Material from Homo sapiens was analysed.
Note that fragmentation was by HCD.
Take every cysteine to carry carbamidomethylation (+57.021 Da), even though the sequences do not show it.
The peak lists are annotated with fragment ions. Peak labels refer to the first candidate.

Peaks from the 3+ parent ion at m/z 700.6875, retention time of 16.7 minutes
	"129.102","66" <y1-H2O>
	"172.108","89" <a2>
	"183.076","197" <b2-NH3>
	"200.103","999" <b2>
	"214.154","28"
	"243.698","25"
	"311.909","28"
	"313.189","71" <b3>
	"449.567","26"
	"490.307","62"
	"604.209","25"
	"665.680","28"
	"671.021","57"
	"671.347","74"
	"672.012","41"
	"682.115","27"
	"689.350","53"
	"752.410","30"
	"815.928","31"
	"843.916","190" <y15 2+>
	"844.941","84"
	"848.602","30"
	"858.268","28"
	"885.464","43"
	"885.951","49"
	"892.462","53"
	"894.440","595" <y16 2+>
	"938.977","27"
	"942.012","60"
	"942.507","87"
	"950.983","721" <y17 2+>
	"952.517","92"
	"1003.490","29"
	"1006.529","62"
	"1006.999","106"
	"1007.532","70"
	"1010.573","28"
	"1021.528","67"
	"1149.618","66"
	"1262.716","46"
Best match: AQITGTEHLKESEADNTKK
Estimated probability: 60%
Neutral mass: 2099.041 Da